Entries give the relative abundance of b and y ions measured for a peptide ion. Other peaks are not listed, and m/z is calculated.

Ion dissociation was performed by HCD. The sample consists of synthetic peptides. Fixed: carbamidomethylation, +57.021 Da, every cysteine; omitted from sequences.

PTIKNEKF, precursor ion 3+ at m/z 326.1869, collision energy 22
Mz:166.09; relInt:180; ion:y1
Mz:199.11; relInt:120; ion:b2
Mz:220.65; relInt:40; ion:b4 2+
Mz:277.67; relInt:10; ion:b5 2+
Mz:294.18; relInt:140; ion:y2
Mz:312.19; relInt:40; ion:b3
Mz:333.18; relInt:100; ion:y5 2+
Mz:342.19; relInt:20; ion:b6 2+
Mz:389.73; relInt:270; ion:y6 2+
Mz:406.24; relInt:130; ion:b7 2+
Mz:423.22; relInt:80; ion:y3
Mz:440.25; relInt:999; ion:y7 2+
Mz:537.27; relInt:160; ion:y4
Mz:665.36; relInt:290; ion:y5
Mz:683.37; relInt:20; ion:b6
Mz:778.45; relInt:10; ion:y6

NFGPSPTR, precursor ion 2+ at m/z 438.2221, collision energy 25
Mz:175.12; relInt:10; ion:y1
Mz:262.12; relInt:300; ion:b2
Mz:279.16; relInt:140; ion:y5 2+
Mz:307.67; relInt:20; ion:y6 2+
Mz:319.14; relInt:90; ion:b3
Mz:373.22; relInt:70; ion:y3
Mz:381.20; relInt:50; ion:y7 2+
Mz:460.25; relInt:30; ion:y4
Mz:557.30; relInt:400; ion:y5
Mz:614.33; relInt:999; ion:y6
Mz:761.39; relInt:20; ion:y7

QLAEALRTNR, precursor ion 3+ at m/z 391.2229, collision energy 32
Mz:175.12; relInt:210; ion:y1
Mz:273.66; relInt:20; ion:y4 2+
Mz:289.16; relInt:20; ion:y2
Mz:330.20; relInt:40; ion:y5 2+
Mz:365.72; relInt:420; ion:y6 2+
Mz:390.21; relInt:90; ion:y3
Mz:430.24; relInt:330; ion:y7 2+
Mz:442.25; relInt:10; ion:b8 2+
Mz:465.76; relInt:999; ion:y8 2+
Mz:499.27; relInt:20; ion:b9 2+
Mz:522.30; relInt:130; ion:y9 2+
Mz:626.35; relInt:10; ion:b6

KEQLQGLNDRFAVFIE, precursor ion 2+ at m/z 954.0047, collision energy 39
Mz:148.06; relInt:487; ion:y1
Mz:258.14; relInt:487; ion:b2
Mz:261.14; relInt:341; ion:y2
Mz:386.20; relInt:536; ion:b3
Mz:499.29; relInt:317; ion:b4
Mz:591.81; relInt:195; ion:b10 2+
Mz:627.35; relInt:98; ion:b5
Mz:665.35; relInt:98; ion:b11 2+
Mz:700.87; relInt:390; ion:b12 2+
Mz:750.40; relInt:268; ion:b13 2+
Mz:881.49; relInt:999; ion:y7
Mz:996.51; relInt:171; ion:y8
Mz:1026.52; relInt:122; ion:b9
Mz:1110.56; relInt:341; ion:y9
Mz:1223.64; relInt:98; ion:y10
Mz:1280.66; relInt:853; ion:y11
Mz:1408.72; relInt:292; ion:y12
Mz:1521.81; relInt:98; ion:y13

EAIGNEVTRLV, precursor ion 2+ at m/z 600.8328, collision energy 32
Mz:118.09; relInt:20; ion:y1
Mz:201.09; relInt:320; ion:b2
Mz:231.17; relInt:20; ion:y2
Mz:314.17; relInt:30; ion:b3
Mz:387.27; relInt:70; ion:y3
Mz:488.32; relInt:280; ion:y4
Mz:500.79; relInt:30; ion:y9 2+
Mz:587.39; relInt:320; ion:y5
Mz:716.43; relInt:210; ion:y6
Mz:830.47; relInt:200; ion:y7
Mz:887.49; relInt:999; ion:y8
Mz:970.50; relInt:20; ion:b9
Mz:1000.58; relInt:180; ion:y9

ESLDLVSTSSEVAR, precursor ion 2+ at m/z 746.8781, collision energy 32
Mz:175.12; relInt:70; ion:y1
Mz:217.08; relInt:80; ion:b2
Mz:246.16; relInt:50; ion:y2
Mz:330.17; relInt:30; ion:b3
Mz:345.22; relInt:40; ion:y3
Mz:445.19; relInt:150; ion:b4
Mz:474.27; relInt:20; ion:y4
Mz:558.28; relInt:60; ion:b5
Mz:561.30; relInt:70; ion:y5
Mz:648.33; relInt:140; ion:y6
Mz:657.35; relInt:20; ion:b6
Mz:749.38; relInt:180; ion:y7
Mz:836.41; relInt:999; ion:y8
Mz:935.48; relInt:529; ion:y9
Mz:1048.56; relInt:160; ion:y10
Mz:1163.59; relInt:190; ion:y11
Mz:1276.67; relInt:20; ion:y12

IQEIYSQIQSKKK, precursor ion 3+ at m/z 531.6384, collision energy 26
Mz:147.11; relInt:50; ion:y1
Mz:242.15; relInt:519; ion:b2
Mz:275.21; relInt:30; ion:y2
Mz:366.24; relInt:10; ion:y6 2+
Mz:371.19; relInt:120; ion:b3
Mz:473.79; relInt:60; ion:y8 2+
Mz:484.28; relInt:20; ion:b4
Mz:490.33; relInt:30; ion:y4
Mz:555.32; relInt:200; ion:y9 2+
Mz:611.86; relInt:180; ion:y10 2+
Mz:618.39; relInt:40; ion:y5
Mz:676.38; relInt:999; ion:y11 2+
Mz:740.41; relInt:290; ion:y12 2+
Mz:946.57; relInt:20; ion:y8
Mz:1109.63; relInt:20; ion:y9

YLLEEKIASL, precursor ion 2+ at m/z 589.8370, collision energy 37
Mz:132.10; relInt:260; ion:y1
Mz:219.13; relInt:380; ion:y2
Mz:277.15; relInt:999; ion:b2
Mz:290.17; relInt:30; ion:y3
Mz:390.24; relInt:80; ion:b3
Mz:403.26; relInt:30; ion:y4
Mz:519.28; relInt:50; ion:b4
Mz:531.35; relInt:240; ion:y5
Mz:648.32; relInt:30; ion:b5
Mz:660.39; relInt:200; ion:y6
Mz:776.42; relInt:20; ion:b6
Mz:789.44; relInt:200; ion:y7
Mz:889.50; relInt:50; ion:b7
Mz:902.52; relInt:110; ion:y8
Mz:960.54; relInt:20; ion:b8
Mz:1015.60; relInt:10; ion:y9

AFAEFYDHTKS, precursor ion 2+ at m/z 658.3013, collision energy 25
Mz:219.11; relInt:999; ion:b2
Mz:234.14; relInt:128; ion:y2
Mz:290.15; relInt:461; ion:b3
Mz:335.19; relInt:128; ion:y3
Mz:419.19; relInt:256; ion:b4
Mz:449.21; relInt:77; ion:y7 2+
Mz:472.25; relInt:154; ion:y4
Mz:513.73; relInt:77; ion:y8 2+
Mz:549.25; relInt:640; ion:y9 2+
Mz:566.26; relInt:77; ion:b5
Mz:587.28; relInt:179; ion:y5
Mz:605.78; relInt:128; ion:b10 2+
Mz:622.78; relInt:282; ion:y10 2+
Mz:750.34; relInt:307; ion:y6
Mz:897.41; relInt:487; ion:y7
Mz:981.41; relInt:51; ion:b8
Mz:1026.45; relInt:359; ion:y8
Mz:1082.46; relInt:51; ion:b9
Mz:1097.49; relInt:615; ion:y9

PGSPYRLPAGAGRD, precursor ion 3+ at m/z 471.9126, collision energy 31
Mz:155.08; relInt:360; ion:b2
Mz:242.11; relInt:330; ion:b3
Mz:456.75; relInt:320; ion:y9 2+
Mz:502.23; relInt:20; ion:b5
Mz:538.29; relInt:290; ion:y10 2+
Mz:586.81; relInt:999; ion:y11 2+
Mz:630.33; relInt:360; ion:y12 2+
Mz:643.32; relInt:20; ion:y7
Mz:658.84; relInt:829; ion:y13 2+
Mz:912.50; relInt:10; ion:y9

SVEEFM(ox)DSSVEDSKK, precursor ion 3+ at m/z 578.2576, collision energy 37
Mz:147.11; relInt:240; ion:y1
Mz:187.11; relInt:999; ion:b2
Mz:275.21; relInt:190; ion:y2
Mz:316.15; relInt:130; ion:b3
Mz:353.19; relInt:20; ion:y6 2+
Mz:362.24; relInt:559; ion:y3
Mz:396.71; relInt:30; ion:y7 2+
Mz:440.22; relInt:60; ion:y8 2+
Mz:445.19; relInt:70; ion:b4
Mz:477.27; relInt:450; ion:y4
Mz:497.74; relInt:60; ion:y9 2+
Mz:571.26; relInt:240; ion:y10 2+
Mz:592.26; relInt:30; ion:b5
Mz:606.31; relInt:669; ion:y5
Mz:644.79; relInt:280; ion:y11 2+
Mz:705.38; relInt:340; ion:y6
Mz:739.30; relInt:10; ion:b6
Mz:773.83; relInt:80; ion:y13 2+
Mz:792.41; relInt:619; ion:y7
Mz:854.32; relInt:20; ion:b7
Mz:879.44; relInt:599; ion:y8
Mz:994.47; relInt:849; ion:y9
Mz:1141.50; relInt:180; ion:y10
Mz:1288.57; relInt:50; ion:y11

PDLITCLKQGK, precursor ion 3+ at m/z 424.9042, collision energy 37
Mz:147.11; relInt:320; ion:y1
Mz:204.13; relInt:260; ion:y2
Mz:213.09; relInt:999; ion:b2
Mz:326.17; relInt:629; ion:b3
Mz:332.19; relInt:470; ion:y3
Mz:367.20; relInt:130; ion:y6 2+
Mz:417.73; relInt:260; ion:y7 2+
Mz:439.26; relInt:120; ion:b4
Mz:460.29; relInt:460; ion:y4
Mz:471.26; relInt:50; ion:b8 2+
Mz:474.27; relInt:50; ion:y8 2+
Mz:573.37; relInt:330; ion:y5
Mz:733.40; relInt:330; ion:y6
Mz:813.42; relInt:60; ion:b7
Mz:834.45; relInt:759; ion:y7
Mz:947.53; relInt:160; ion:y8

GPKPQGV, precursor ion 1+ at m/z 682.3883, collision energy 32
Mz:155.08; relInt:120; ion:b2
Mz:283.18; relInt:170; ion:b3
Mz:303.17; relInt:40; ion:y3
Mz:380.23; relInt:50; ion:b4
Mz:400.22; relInt:999; ion:y4
Mz:508.29; relInt:80; ion:b5
Mz:528.31; relInt:130; ion:y5
Mz:565.31; relInt:30; ion:b6
Mz:625.37; relInt:10; ion:y6